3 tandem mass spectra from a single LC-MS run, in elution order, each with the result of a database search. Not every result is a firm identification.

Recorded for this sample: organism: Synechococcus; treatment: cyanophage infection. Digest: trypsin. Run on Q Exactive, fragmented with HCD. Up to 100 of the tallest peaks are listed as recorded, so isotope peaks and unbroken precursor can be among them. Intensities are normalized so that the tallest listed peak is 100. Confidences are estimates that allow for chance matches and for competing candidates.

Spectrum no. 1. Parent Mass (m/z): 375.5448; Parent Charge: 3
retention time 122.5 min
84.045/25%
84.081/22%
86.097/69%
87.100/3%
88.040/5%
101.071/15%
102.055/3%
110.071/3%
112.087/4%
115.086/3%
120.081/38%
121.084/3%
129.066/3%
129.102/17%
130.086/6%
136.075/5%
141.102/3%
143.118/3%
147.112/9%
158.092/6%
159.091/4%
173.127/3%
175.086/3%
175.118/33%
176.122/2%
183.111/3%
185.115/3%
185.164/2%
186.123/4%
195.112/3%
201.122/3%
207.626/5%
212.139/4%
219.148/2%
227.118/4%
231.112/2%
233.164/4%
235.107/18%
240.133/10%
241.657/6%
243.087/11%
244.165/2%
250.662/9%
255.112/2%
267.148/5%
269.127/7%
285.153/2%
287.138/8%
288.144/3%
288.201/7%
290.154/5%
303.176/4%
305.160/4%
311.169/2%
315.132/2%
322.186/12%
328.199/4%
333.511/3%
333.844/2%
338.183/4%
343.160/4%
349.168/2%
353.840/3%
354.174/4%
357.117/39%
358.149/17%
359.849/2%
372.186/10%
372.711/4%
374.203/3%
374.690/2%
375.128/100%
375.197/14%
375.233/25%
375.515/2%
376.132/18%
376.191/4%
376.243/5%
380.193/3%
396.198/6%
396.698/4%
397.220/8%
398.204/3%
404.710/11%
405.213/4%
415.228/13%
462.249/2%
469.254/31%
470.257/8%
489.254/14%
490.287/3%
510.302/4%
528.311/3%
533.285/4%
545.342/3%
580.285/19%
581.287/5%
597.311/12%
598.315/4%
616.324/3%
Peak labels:
m/z 175.118: y1 +R
m/z 322.186: y2 +F
m/z 469.254: y3 +F
m/z 597.311: y4 +Q
m/z 129.066: b1 +[Carbamidomethyl]-A
m/z 328.199: b3 +KA
m/z 415.228: b4 +S
m/z 528.311: b5 +I
m/z 158.092: y1-NH3
m/z 305.160: y2-NH3
m/z 580.285: y4-NH3
m/z 240.133: b2-NH3
m/z 120.081: b2-H2O++
m/z 311.169: b3-NH3
m/z 397.220: b4-H2O
m/z 398.204: b4-NH3
m/z 510.302: b5-H2O
m/z 101.071: a1
m/z 173.127: SI-CO internal
m/z 183.111: SI-H2O internal
m/z 201.122: SI internal
m/z 84.045: immonium Q-NH3
m/z 84.081: immonium K-NH3
m/z 86.097: immonium L/I
m/z 112.087: immonium R-NH3
m/z 87.100: immonium L/I isotope
m/z 176.122: y1 isotope
m/z 470.257: y3 isotope
m/z 581.287: y4-NH3 isotope
m/z 598.315: y4 isotope
Potential peptides:
  [Carbamidomethyl]-AKASIQFFR	likely
  AK[Carbamidomethyl]ASIQFFR	long shot
The site of the modification is ambiguous.
Observed mass: 1123.613 Da

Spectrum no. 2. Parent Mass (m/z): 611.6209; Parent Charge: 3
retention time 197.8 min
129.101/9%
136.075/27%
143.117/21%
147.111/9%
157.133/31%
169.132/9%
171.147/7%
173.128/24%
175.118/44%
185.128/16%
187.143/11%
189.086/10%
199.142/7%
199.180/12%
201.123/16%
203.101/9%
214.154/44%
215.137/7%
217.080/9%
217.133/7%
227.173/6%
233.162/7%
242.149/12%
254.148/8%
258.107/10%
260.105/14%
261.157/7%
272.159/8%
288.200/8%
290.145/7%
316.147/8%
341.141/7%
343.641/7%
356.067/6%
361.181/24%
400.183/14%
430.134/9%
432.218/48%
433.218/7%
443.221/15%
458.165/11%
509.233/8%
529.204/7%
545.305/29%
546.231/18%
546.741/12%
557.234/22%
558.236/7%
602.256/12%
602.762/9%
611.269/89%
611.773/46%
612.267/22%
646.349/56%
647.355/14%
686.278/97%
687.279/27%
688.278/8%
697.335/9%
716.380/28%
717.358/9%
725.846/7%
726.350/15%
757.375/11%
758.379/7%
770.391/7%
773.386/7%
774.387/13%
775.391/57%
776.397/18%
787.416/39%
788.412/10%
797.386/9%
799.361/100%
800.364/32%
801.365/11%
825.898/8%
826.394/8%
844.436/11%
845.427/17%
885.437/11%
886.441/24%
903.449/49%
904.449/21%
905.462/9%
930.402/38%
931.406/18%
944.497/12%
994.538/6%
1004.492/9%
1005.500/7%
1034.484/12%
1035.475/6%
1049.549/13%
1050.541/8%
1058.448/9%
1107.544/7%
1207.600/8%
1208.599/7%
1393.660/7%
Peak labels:
m/z 175.118: y1 +R
m/z 290.145: y2 +D
m/z 361.181: y3 +A
m/z 432.218: y4 +A
m/z 545.305: y5 +L
m/z 646.349: y6 +T
m/z 775.391: y7 +E
m/z 903.449: y8 +Q
m/z 1034.484: y9 +M
m/z 458.165: b4
m/z 557.234: b5 +V
m/z 686.278: b6 +E
m/z 799.361: b7 +L
m/z 930.402: b8 +M
m/z 757.375: y7-H2O
m/z 885.437: y8-H2O
m/z 443.221: y8-H2O++
m/z 509.233: y9-NH3++
m/z 157.133: LA-CO internal
m/z 185.128: LA internal
m/z 187.143: TL-CO internal
m/z 215.137: TL internal
m/z 258.107: QE internal
m/z 260.105: MQ internal
m/z 433.218: y4 isotope
m/z 558.236: b5 isotope
m/z 647.355: y6 isotope
m/z 687.279: b6 isotope
m/z 688.278: b6 2nd isotope
m/z 758.379: y7-H2O isotope
m/z 776.397: y7 isotope
m/z 800.364: b7 isotope
m/z 801.365: b7 2nd isotope
m/z 904.449: y8 isotope
m/z 931.406: b8 isotope
Potential peptides:
  M[Oxidation]E[Dehydrated]QAVELMQETLAADR	likely
  M[Oxidation]EQAVE[Dehydrated]LMQETLAADR	long shot
The site of the modification is ambiguous.
Observed mass: 1831.841 Da

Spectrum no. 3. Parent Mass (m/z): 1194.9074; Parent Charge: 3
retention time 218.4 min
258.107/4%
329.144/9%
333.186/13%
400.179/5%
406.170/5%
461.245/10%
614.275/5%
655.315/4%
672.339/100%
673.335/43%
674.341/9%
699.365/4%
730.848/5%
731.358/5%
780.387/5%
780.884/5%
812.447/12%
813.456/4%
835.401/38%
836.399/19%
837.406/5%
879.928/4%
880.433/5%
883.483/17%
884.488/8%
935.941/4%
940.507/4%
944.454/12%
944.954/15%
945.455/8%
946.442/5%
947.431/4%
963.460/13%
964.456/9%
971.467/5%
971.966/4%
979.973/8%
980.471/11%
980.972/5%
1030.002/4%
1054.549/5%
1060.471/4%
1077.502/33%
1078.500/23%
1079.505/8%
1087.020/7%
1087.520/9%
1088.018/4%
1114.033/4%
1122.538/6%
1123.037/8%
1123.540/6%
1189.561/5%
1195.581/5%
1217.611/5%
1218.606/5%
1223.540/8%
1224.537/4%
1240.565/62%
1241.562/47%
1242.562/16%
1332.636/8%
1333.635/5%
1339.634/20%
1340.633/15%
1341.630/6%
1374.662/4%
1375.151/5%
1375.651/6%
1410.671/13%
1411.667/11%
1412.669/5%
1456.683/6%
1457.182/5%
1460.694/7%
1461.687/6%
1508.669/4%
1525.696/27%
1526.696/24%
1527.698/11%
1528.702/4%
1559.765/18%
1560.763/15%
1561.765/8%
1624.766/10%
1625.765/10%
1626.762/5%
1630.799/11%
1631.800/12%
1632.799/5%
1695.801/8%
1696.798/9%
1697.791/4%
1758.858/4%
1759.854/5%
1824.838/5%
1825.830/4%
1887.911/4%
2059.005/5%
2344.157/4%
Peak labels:
m/z 333.186: y3 +TGR
m/z 461.245: y5 +GA
m/z 672.339: y7 +PN
m/z 835.401: y8 +Y
m/z 963.460: y9 +Q
m/z 1077.502: y10 +N
m/z 1240.565: y11 +Y
m/z 1339.634: y12 +V
m/z 1410.671: y13 +A
m/z 1525.696: y14 +D
m/z 1624.766: y15 +V
m/z 1695.801: y16 +A
m/z 1824.838: y17 +E
m/z 699.365: b6
m/z 812.447: b7 +L
m/z 883.483: b8 +A
m/z 940.507: b9 +G
m/z 1054.549: b10 +N
m/z 1217.611: b11 +Y
m/z 1332.636: b12 +D
m/z 1460.694: b13 +Q
m/z 730.848: b13++
m/z 1559.765: b14 +V
m/z 780.387: b14++
m/z 1630.799: b15 +A
m/z 1758.858: b16 +Q
m/z 879.928: b16++
m/z 1887.911: b17 +E
m/z 944.454: b17++
m/z 979.973: b18++ +A
m/z 1087.020: b20++ +VD
m/z 1122.538: b21++ +A
m/z 1374.662: b25++
m/z 655.315: y7-NH3
m/z 946.442: y9-NH3
m/z 1060.471: y10-NH3
m/z 1223.540: y11-NH3
m/z 1508.669: y14-NH3
m/z 935.941: b17-NH3++
m/z 971.467: b18-NH3++
m/z 1114.033: b21-NH3++
m/z 258.107: QE internal
m/z 329.144: AQE internal
m/z 400.179: AQEA internal
m/z 406.170: YNQ internal
m/z 780.884: b14++ isotope
m/z 813.456: b7 isotope
m/z 836.399: y8 isotope
m/z 837.406: y8 2nd isotope
m/z 880.433: b16++ isotope
m/z 884.488: b8 isotope
m/z 944.954: b17++ isotope
m/z 945.455: b17++ 2nd isotope
m/z 964.456: y9 isotope
m/z 971.966: b18-NH3++ isotope
m/z 980.471: b18++ isotope
m/z 980.972: b18++ 2nd isotope
m/z 1078.500: y10 isotope
m/z 1079.505: y10 2nd isotope
m/z 1087.520: b20++ isotope
m/z 1088.018: b20++ 2nd isotope
m/z 1123.037: b21++ isotope
m/z 1123.540: b21++ 2nd isotope
m/z 1218.606: b11 isotope
m/z 1224.537: y11-NH3 isotope
m/z 1241.562: y11 isotope
m/z 1242.562: y11 2nd isotope
m/z 1333.635: b12 isotope
m/z 1340.633: y12 isotope
m/z 1341.630: y12 2nd isotope
m/z 1411.667: y13 isotope
m/z 1412.669: y13 2nd isotope
m/z 1461.687: b13 isotope
m/z 1526.696: y14 isotope
m/z 1527.698: y14 2nd isotope
m/z 1528.702: y14 3rd isotope
m/z 1560.763: b14 isotope
m/z 1561.765: b14 2nd isotope
m/z 1625.765: y15 isotope
m/z 1626.762: y15 2nd isotope
m/z 1631.800: b15 isotope
m/z 1632.799: b15 2nd isotope
m/z 1696.798: y16 isotope
m/z 1697.791: y16 2nd isotope
m/z 1759.854: b16 isotope
m/z 1825.830: y17 isotope
Potential peptides:
  LEAAEK[Carbamidomethyl]LAGNYDQVAQEAVDAVYNQYPNGATGR	likely
Observed mass: 3581.700 Da